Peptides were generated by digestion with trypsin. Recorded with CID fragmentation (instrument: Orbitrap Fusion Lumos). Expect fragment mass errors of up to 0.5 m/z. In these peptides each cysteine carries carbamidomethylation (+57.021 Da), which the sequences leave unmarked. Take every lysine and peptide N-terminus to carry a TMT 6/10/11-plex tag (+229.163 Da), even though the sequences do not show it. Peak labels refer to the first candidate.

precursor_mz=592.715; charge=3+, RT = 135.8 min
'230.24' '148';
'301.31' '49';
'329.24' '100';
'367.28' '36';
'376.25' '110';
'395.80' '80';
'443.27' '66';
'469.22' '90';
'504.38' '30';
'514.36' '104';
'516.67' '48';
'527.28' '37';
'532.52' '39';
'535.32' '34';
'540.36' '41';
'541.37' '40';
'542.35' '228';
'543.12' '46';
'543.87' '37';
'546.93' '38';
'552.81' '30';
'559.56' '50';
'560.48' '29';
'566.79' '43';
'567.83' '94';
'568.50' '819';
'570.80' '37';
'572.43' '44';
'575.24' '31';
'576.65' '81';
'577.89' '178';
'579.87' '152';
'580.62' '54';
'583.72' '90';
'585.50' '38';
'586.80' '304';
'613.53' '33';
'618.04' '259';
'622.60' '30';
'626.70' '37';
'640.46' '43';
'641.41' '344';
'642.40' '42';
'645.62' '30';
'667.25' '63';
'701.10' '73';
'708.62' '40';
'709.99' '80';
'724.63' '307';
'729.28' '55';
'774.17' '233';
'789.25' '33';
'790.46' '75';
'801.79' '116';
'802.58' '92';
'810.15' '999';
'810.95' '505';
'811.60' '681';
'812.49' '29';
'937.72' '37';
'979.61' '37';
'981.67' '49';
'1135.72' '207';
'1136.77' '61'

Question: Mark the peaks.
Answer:
ion	m/z
y(1)	376.25
y(2)(2+)	367.28
y(3)	790.46
y(3)(2+)	395.80
y(4)	937.72
y(4)(2+)	469.22
y(6)	1135.72
y(6)(2+)	568.50
y(7)(2+)	618.04
y(9)(2+)	724.63
b(1)	329.24
b(2)	443.27
b(3)	542.35
b(4)	641.41
b(9)(2+)	701.10
a(1)	301.31
a(3)	514.36
prec-H2O(3+)	586.80
b(4) iso1	642.40
y(6) iso1	1136.77

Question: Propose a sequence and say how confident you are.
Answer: VNVVPTFGKK (very strong)

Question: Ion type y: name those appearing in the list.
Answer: y1, y2, y3, y4, y6, y7 and y9.